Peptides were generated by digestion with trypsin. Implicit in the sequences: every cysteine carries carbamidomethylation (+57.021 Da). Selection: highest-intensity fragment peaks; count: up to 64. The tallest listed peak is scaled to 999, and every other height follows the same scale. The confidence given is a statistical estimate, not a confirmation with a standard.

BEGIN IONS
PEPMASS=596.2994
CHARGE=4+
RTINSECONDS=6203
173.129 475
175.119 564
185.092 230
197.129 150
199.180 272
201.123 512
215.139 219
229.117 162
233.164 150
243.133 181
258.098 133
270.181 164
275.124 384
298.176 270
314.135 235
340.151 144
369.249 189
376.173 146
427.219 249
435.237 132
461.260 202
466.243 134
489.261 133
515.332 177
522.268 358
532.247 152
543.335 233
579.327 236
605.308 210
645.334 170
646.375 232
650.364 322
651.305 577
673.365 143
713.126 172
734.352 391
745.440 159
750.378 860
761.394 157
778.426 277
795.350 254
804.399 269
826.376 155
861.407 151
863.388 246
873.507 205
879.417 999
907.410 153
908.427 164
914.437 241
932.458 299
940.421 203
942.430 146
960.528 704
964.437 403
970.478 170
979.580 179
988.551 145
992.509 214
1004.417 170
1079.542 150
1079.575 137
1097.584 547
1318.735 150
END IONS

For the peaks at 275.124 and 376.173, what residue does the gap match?
A residue mass of 101.048, that of threonine (T), matches the observed gap of 101.049.

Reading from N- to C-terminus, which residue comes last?
Arginine (R)

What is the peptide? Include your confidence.
HHTIQTEQYFHSQVMNIIR
Reliability: 0.99
Other candidates: none

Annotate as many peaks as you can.
960.528 is y8+; 175.119 is y1+; 1097.584 is y9+; 275.124 is b2+; 646.375 is y5+; 873.507 is y7+; 461.260 is a4+; 515.332 is y4+; 745.440 is y6+; 376.173 is b3+; 1079.575 is y9-H2O+; 489.261 is b4+

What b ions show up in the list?
b2, b3 and b4.

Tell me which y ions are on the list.
y1, y4, y5, y6, y7, y8 and y9.